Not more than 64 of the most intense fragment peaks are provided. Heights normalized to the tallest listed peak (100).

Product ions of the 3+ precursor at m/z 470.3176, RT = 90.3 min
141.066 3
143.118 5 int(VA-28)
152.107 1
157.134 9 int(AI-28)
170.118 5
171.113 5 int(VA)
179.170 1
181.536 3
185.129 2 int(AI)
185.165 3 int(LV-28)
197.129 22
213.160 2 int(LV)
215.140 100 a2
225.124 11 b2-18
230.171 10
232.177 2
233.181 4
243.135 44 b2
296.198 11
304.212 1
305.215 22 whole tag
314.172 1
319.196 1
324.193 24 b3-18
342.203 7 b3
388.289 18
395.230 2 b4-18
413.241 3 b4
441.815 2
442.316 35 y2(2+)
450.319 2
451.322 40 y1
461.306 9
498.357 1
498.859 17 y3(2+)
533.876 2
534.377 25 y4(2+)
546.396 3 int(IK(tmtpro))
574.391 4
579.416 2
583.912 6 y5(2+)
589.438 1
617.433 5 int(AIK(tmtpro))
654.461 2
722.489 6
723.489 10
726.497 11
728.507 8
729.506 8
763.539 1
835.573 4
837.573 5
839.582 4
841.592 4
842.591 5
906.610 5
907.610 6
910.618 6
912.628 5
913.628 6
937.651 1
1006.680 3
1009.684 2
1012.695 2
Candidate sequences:
  ELVAIK(tmtpro)K(tmtpro) (prob. 0.45)
  EIVAIK(tmtpro)K(tmtpro) (prob. 0.45)
The sequence fits with Ile and with Leu.
Precursor neutral mass: 1407.931 Da

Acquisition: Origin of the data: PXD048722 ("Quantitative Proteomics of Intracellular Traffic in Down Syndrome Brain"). Species: Mus musculus. The study asks whether chronic fluoxetine treatment in young adulthood changes the synaptic proteome of the cerebral cortex in the Ts65Dn Down syndrome mouse model compared with euploid littermates. Male trisomic and euploid mice received fluoxetine or water from 28 to 88 days of age (4 per group), and synaptic fractions were compared by multiplexed quantitative proteomics. Experimental condition: strain: Ts65Dn x B6C3F1 offspring; material: cerebral cortex synaptic fraction; extract: Triton-insoluble synaptic fraction. The sample was digested using trypsin. What were the spectra measured on? Orbitrap Fusion.